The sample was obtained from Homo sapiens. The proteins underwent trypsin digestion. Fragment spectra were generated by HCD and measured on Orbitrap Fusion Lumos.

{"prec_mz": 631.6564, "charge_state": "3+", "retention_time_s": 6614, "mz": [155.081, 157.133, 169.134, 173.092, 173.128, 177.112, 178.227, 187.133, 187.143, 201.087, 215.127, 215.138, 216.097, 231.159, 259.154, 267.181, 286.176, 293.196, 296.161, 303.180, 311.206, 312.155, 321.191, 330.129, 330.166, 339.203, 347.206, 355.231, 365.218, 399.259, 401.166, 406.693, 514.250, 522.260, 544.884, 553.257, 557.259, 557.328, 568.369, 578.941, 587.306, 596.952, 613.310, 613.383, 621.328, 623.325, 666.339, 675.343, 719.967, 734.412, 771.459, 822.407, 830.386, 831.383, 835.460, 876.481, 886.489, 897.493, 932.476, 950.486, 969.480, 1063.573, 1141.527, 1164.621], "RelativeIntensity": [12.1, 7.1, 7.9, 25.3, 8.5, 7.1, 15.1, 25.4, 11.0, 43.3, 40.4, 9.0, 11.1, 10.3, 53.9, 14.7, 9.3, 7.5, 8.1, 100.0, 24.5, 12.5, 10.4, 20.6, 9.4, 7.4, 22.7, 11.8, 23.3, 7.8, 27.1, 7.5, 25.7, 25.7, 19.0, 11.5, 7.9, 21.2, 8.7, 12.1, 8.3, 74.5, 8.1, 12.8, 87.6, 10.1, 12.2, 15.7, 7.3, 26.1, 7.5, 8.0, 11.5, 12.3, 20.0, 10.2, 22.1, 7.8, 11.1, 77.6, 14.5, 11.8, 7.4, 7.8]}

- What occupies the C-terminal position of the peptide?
  Lysine, written K.

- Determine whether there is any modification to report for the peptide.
  Modified: yes (oxidation on M15).

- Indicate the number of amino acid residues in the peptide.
  Length: 17 residues.

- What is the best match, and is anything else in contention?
  * AEEAISQTIDTIVDM(ox)IK: secure, 99%

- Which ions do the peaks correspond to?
  173.09 (a2); 201.09 (b2); 312.16 (int. TID-H2O); 330.13 (b3); 330.17 (int. TID); 401.17 (b4); 514.25 (b5); 522.26 (y4); 557.33 (y5-CH4SO); 621.33 (y5); 734.41 (y6); 771.46 (y7-CH4SO); 830.39 (b8); 835.46 (y7); 886.49 (y8-CH4SO); 932.48 (y8-H2O); 950.49 (y8); 1063.57 (y9); 1141.53 (b11-H2O); 1164.62 (y10)

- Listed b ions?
  b2, b3, b4, b5 and b8.

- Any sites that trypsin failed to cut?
  No.

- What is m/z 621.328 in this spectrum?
  The peak at m/z 621.328 is y5: the last 5 residues (VDMIK), charge 1+.

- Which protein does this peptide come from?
  Collagen alpha-1(VI) chain (COL6A1, P12109), residues 224 to 240.